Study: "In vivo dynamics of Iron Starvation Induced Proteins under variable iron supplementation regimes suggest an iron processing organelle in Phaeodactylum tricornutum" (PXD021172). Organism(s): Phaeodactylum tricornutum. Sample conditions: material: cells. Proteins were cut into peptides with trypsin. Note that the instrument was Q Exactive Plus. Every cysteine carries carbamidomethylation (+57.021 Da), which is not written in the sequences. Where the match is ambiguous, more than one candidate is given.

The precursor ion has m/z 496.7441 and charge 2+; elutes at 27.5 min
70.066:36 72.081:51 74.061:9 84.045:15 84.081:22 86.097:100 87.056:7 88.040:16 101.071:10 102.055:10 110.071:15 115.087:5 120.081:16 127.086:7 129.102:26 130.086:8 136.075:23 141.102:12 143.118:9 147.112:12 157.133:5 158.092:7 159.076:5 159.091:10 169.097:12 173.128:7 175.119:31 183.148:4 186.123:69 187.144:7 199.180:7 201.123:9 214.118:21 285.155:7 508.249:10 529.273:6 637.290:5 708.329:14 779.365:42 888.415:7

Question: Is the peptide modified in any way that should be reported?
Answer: No, none.

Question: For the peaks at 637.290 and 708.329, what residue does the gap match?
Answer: A difference of 71.039 is observed; it matches alanine (A), residue mass 71.037.

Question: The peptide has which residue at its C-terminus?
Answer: R = arginine.

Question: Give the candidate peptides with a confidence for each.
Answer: NVAAEFADR
ID confidence: near certain
Next best: none found

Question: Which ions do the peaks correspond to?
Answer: immonium V 72.081, immonium E-18 84.045, a(1) 87.056, immonium D 88.040, immonium E 102.055, immonium F 120.081, y(1)-17 158.092, y(1) 175.119, a(2) 186.123, b(2) 214.118, b(3) 285.155, y(4) 508.249, y(5) 637.290, y(6) 708.329, y(7) 779.365

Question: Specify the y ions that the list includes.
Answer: y1, y4, y5, y6 and y7.